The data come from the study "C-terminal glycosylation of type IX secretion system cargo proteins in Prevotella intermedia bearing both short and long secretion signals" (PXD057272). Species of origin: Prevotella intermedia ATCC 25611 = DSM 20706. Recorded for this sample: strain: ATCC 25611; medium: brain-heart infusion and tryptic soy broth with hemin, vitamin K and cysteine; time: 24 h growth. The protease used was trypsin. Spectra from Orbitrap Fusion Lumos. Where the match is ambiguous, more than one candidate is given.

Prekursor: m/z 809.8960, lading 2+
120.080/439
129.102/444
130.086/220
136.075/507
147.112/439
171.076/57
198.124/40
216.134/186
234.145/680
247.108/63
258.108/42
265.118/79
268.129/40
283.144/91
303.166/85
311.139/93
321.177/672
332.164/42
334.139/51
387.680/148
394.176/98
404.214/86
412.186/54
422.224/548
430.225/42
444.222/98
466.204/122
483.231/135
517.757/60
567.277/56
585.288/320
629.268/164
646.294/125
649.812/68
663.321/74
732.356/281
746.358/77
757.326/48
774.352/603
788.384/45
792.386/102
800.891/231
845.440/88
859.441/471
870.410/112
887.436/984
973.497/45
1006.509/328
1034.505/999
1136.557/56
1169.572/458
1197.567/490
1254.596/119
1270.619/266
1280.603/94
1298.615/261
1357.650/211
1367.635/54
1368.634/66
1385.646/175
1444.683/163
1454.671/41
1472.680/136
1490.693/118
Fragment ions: 1034.505 b8 | 887.436 b7 | 234.145 y2 | 321.177 y3 | 774.352 b6 | 422.224 y4 | 136.075 Y immonium | 1197.567 b9 | 859.441 a7 | 1169.572 a9 | 129.102 y1-18 | 147.112 y1 | 120.080 F immonium | 1006.509 a8 | 585.288 y5 | 732.356 y6 | 1270.619 a10 | 1298.615 b10 | 800.891 prec-18^2 | 130.086 y1-17 | 1357.650 a11 | 216.134 y2-18 | 1385.646 b11 | 629.268 b5-17 | 1444.683 a12 | 387.680 b6^2 | 1472.680 b12 | 483.231 b4 | 646.294 b5 | 466.204 b4-17 | 870.410 b7-17 | 444.222 b7^2 | 394.176 internal FYT-18 | 1280.603 b10-18 | 311.139 internal FY | 283.144 internal FY-28 | 845.440 y7 | 404.214 y4-18 | 303.166 y3-18 | 265.118 internal YT | 746.358 a6 | 649.812 b10^2 | 1368.634 b11-18 isotope | 247.108 internal YT-18 | 517.757 b8^2 | 1136.557 y9 | 567.277 y5-18 | 1367.635 b11-18 | 412.186 internal FYT | 757.326 b6-17 | 973.497 y8 | 1454.671 b12-18
Peptide call: (pyro)-ETNRYQIFYTSSK 70%; else none of these 30%